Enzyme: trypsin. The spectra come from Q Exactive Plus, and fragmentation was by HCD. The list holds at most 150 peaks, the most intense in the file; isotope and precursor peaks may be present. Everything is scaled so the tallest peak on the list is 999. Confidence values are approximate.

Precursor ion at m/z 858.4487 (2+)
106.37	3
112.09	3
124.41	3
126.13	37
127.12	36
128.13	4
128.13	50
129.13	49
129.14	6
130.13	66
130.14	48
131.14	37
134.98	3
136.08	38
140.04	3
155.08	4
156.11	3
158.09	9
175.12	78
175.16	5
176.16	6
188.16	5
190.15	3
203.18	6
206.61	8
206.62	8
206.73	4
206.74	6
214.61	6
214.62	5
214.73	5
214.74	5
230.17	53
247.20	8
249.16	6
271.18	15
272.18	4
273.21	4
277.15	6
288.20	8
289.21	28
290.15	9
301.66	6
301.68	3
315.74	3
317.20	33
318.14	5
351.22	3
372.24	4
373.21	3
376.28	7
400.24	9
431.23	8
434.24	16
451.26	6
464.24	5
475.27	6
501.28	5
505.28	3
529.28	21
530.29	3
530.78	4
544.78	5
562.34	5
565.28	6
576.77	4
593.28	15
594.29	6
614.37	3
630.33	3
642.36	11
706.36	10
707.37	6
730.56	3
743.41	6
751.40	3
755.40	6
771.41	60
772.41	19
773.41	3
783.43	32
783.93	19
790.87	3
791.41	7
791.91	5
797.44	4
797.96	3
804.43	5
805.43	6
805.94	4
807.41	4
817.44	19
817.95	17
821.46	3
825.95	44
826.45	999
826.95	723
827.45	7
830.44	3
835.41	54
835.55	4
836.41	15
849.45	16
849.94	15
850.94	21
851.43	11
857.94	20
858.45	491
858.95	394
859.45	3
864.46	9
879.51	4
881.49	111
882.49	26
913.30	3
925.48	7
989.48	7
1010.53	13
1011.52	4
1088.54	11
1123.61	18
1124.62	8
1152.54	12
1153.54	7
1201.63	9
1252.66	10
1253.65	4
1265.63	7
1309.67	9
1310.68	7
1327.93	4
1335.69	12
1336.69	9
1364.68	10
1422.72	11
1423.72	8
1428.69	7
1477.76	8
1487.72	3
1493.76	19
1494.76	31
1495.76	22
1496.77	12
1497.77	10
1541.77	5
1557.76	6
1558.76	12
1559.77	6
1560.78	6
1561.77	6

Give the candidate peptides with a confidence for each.
[TMT6plex]-SM[Oxidation]ELEPGYLYLR - very strong

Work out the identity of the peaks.
175.12 y1
288.20 y2
451.26 y3
881.49 y7
1010.53 y8
1123.61 y9
1252.66 y10
317.20 b1
464.24 b2
593.28 b3
706.36 b4
835.41 b5
989.48 b7
1152.54 b8
1265.63 b9
1428.69 b10
1541.77 b11
158.09 y1-NH3
271.18 y2-NH3
434.24 y3-NH3
864.46 y7-NH3
1335.69 y11-CH4SO
400.24 b2-CH4SO
529.28 b3-CH4SO
642.36 b4-CH4SO
771.41 b5-CH4SO
925.48 b7-CH4SO
1088.54 b8-CH4SO
1201.63 b9-CH4SO
1364.68 b10-CH4SO
289.21 a1
565.28 a3
807.41 a5
826.45 prec-CH4SO^2
849.45 prec-H2O^2
858.45 prec^2
318.14 internal-PGY
431.23 internal-PGYL
594.29 internal-PGYLY
707.37 internal-PGYLYL
112.09 R-NH3 immonium
136.08 Y immonium
230.17 tag ion
126.13 tag reporter
127.12 tag reporter
128.13 tag reporter
128.13 tag reporter
129.13 tag reporter
129.14 tag reporter
130.13 tag reporter
130.14 tag reporter
131.14 tag reporter
272.18 y2-NH3 iso1
530.29 b3-CH4SO iso1
772.41 b5-CH4SO iso1
773.41 b5-CH4SO iso2
826.95 prec-CH4SO^2 iso1
827.45 prec-CH4SO^2 iso2
836.41 b5 iso1
849.94 prec-H2O^2 iso1
858.95 prec^2 iso1
859.45 prec^2 iso2
882.49 y7 iso1
1124.62 y9 iso1
1153.54 b8 iso1
1253.65 y10 iso1
1336.69 y11-CH4SO iso1

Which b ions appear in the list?
b1, b2, b3, b4, b5, b7, b8, b9, b10 and b11.

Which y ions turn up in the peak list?
y1, y2, y3, y7, y8, y9 and y10.